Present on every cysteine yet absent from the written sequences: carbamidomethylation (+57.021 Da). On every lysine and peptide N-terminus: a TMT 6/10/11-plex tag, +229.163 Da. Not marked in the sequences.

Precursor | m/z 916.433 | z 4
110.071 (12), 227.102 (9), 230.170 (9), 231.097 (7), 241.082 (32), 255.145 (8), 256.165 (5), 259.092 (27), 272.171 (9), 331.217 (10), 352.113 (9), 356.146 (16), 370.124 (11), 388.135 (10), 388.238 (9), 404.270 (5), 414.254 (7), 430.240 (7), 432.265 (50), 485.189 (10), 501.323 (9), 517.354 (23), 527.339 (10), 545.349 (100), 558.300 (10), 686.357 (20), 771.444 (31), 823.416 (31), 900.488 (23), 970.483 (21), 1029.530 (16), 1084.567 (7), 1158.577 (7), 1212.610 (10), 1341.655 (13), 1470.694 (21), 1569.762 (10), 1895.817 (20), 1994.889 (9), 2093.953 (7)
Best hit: TTIPEEEEEEEEAAGVVVEEELFHQQGTPR plus a sodium ion in place of a proton (+21.982 Da), site not determined
ID confidence: fairly high, 90%
Protein's organism: Homo sapiens; Precursor neutral mass: 3661.703 Da
Fragment annotation: {"545.349": "b3", "432.265": "b2", "241.082": "int(EE-H2O)", "771.444": "b5", "823.416": "y7", "259.092": "int(EE)", "900.488": "b6", "517.354": "a3", "970.483": "y8", "1470.694": "y12", "1895.817": "b15", "686.357": "y6", "1029.530": "b7", "356.146": "int(PEE)", "1341.655": "y11", "110.071": "imm(H)", "370.124": "int(EEE-H2O)", "1569.762": "y13", "331.217": "b1", "485.189": "int(PEEE)", "527.339": "b3-H2O", "388.135": "int(EEE)", "558.300": "y5", "1212.610": "y10", "272.171": "y2", "230.170": "cleaved tag", "1994.889": "b16", "227.102": "int(PE)", "352.113": "int(E[Cation:Na]EA)", "255.145": "y2-NH3", "414.254": "b2-H2O", "430.240": "y4", "2093.953": "b17", "1158.577": "b8", "231.097": "int(EE-CO)", "256.165": "int(GVV)", "404.270": "a2"}

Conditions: The sample material stems from Homo sapiens. Sample conditions: strain: hiPSC-derived retinal pigment epithelium (from IMR-90 fibroblast iPSCs); material: cells. The digest was prepared with trypsin. Data were collected on Q Exactive. Fragments with a clear isotope pattern were recalculated as singly charged ions.